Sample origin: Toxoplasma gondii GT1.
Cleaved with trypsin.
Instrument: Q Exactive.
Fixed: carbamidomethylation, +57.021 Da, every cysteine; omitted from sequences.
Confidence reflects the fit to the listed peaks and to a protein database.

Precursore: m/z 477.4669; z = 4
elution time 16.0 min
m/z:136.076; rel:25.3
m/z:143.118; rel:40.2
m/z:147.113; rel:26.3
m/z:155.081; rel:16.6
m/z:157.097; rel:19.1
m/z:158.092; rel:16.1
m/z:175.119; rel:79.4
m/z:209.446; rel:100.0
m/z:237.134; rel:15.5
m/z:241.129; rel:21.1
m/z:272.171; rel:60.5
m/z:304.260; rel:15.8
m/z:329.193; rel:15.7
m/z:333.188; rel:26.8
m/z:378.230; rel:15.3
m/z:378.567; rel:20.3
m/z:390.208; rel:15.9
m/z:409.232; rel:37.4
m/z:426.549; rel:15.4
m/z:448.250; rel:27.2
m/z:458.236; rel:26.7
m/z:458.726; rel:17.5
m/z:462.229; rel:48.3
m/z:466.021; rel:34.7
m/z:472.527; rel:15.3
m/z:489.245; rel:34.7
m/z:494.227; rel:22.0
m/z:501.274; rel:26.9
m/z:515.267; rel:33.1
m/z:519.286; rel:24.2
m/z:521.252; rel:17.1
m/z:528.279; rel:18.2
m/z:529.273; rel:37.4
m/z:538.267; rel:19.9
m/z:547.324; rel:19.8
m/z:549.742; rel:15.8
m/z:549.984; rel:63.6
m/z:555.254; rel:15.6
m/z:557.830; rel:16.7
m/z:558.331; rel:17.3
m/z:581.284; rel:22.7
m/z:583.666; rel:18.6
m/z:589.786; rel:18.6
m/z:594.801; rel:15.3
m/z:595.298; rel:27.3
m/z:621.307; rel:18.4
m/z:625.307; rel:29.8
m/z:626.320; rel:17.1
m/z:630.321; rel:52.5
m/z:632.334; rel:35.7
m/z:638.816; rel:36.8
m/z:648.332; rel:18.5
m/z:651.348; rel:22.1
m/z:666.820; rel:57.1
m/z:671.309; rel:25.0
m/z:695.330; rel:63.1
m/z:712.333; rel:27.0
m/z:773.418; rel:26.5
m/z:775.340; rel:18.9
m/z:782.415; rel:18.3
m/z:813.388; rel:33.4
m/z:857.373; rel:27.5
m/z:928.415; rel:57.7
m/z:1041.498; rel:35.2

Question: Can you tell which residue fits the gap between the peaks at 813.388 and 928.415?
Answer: The gap equals 115.027 and corresponds to aspartate (D), which has a residue mass of 115.027.

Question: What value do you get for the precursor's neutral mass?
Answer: Subtract 1.00728 from the m/z and multiply the result by 4: 1905.838 Da.

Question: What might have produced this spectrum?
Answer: VGSNCGPGHLDTSSEHPR
How sure: 99%

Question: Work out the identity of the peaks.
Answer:
ion	m/z
b2	157.097
y1-NH3	158.092
y1	175.119
y2	272.171
y3	409.232
y9(2+)	521.252
y4	538.267
y15(3+)	555.254
y10(2+)	589.786
y5	625.307
y12(2+)	666.820
y13(2+)	695.330
y6	712.333
y14(2+)	775.340
y7	813.388
y8	928.415
y9	1041.498

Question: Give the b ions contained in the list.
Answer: b2.

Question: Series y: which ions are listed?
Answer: y1, y2, y3, y4, y5, y6, y7, y8, y9, y10, y12, y13, y14 and y15.

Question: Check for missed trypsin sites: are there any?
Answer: No missed sites.